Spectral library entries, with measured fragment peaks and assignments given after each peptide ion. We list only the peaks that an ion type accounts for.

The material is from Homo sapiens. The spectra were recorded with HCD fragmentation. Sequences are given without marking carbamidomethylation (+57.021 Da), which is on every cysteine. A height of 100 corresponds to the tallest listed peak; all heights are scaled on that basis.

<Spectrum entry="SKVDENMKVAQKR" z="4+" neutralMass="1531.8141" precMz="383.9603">
<mz_values>102.0545 104.0525 171.1118 175.1185 215.1016 216.1333 260.1405 301.1920 303.2111 315.2026 359.1185 362.2030 365.2397 430.2268 430.7594 431.2680 479.2657 487.7827 502.3079 543.2958 552.3040 559.2668 601.3719 609.8152 729.4730 860.5195</mz_values>
<intensity_values>19 22 11 21 10 29 10 12 17 10 11 9 25 18 34 21 13 18 48 10 17 9 53 100 25 9</intensity_values>
<annotation>"imm. E" "imm. M" "int(VA)" "y1" "int(VD)" "b2" "int(MK)" "y5++" "y2" "b3" "int(DEN)" "y12++++" "y6++" "b4" "y7++" "y3" "y8-NH3++" "y8++" "y4" "y9-H2O++" "y9++" "b5" "y5" "y10++" "y6" "y7"</annotation>
</Spectrum>
How sure: secure, 99%

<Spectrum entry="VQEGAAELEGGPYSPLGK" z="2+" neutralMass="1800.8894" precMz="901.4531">
<mz_values>129.1028 147.1135 186.1243 201.0877 204.1345 211.1079 228.1344 240.0989 258.1087 317.2193 329.1465 341.1467 348.1578 357.1766 386.1683 396.2610 414.2709 501.3036 761.4198 818.4412 875.4630 986.4957 1004.5039 1117.5907 1228.6271 1246.6317 1317.6707 1445.7308 1574.7740</mz_values>
<intensity_values>9 8 9 12 41 30 65 13 34 11 13 15 9 17 9 10 100 47 26 22 61 11 32 40 10 27 32 20 19</intensity_values>
<annotation>"y1-H2O" "y1" "y2-H2O" "int(AE)" "y2" "b2-NH3" "b2" "int(QE-H2O)" "int(QE)" "y3" "int(EGAA)" "int(EGGP)" "int(PYS)" "b3" "int(QEGA)" "y4-H2O" "y4" "y5" "y7" "y8" "y9" "y10-H2O" "y10" "y11" "y12-H2O" "y12" "y13" "y15" "y16"</annotation>
</Spectrum>
How sure: secure, 99%

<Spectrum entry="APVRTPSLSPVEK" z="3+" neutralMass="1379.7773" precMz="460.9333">
<mz_values>129.1023 130.0860 141.1022 147.1127 169.0970 169.1333 197.1281 236.6417 258.1448 276.1546 326.1707 437.2538 472.2755 557.3163 559.3086 597.8459 606.8508 638.3605 655.3763 672.3898 681.4061 691.3909 709.3963 759.4243</mz_values>
<intensity_values>73 14 30 40 15 27 22 24 41 45 18 81 95 31 61 16 100 29 99 17 29 13 27 17</intensity_values>
<annotation>"y1-H2O" "y1-NH3" "a2" "y1" "b2" "int(PV-CO)" "int(PV)" "y4++" "y2-H2O" "y2" "int(PVE)" "y12+++" "y4" "y10++" "y5" "y11-H2O++" "y11++" "int(PVRTPS)" "y12++" "y6" "a7" "b7-H2O" "b7" "y7"</annotation>
</Spectrum>
How sure: secure, 99%